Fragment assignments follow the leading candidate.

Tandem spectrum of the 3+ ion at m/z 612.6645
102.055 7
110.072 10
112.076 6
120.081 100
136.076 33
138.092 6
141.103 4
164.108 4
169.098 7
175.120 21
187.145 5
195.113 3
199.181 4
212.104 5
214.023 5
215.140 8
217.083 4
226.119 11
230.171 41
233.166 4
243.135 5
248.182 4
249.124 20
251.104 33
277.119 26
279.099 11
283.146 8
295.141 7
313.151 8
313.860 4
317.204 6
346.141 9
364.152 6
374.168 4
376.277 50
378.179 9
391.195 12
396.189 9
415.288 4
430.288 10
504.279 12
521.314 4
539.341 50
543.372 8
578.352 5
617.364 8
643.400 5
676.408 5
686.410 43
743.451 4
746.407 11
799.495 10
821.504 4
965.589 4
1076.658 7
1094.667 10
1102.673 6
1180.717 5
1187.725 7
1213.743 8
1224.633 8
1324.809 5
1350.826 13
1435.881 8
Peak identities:
immonium E	102.055
immonium F	120.081
immonium Y	136.076
PA-CO internal	141.103
PA internal	169.098
TL-CO internal	187.145
TL internal	215.140
ES internal	217.083
PAG internal	226.119
whole tag	230.171
a2	249.124
b2	277.119
PAGS internal	313.151
b3-H2O	346.141
b3	364.152
y1	376.277
y2	539.341
y3	686.410
y4	799.495
Proposed peptides: {"FESFPAGSTLIFYK(+229.16)": "90%"}
Calculated monoisotopic mass: 1834.9708 Da
Residues whose order the peaks leave open: F1-E2, F4-L10

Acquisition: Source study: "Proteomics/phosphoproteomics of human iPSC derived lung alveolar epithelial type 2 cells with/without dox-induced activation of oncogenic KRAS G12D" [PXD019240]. The sample was obtained from Homo sapiens. Conditions of this sample: strain: iPSC line with NKX2-1 GFP and SFTPC tdTomato reporters; material: iPSC-derived alveolar epithelial type 2 cells; genotype: doxycycline-inducible KRAS G12D in AAVS1; extract: whole proteome; tmt mix: doxycycline vs vehicle. The digesting enzyme was trypsin. Source instrument: Q Exactive HF-X. Note that fragments of known charge are reported as if singly charged.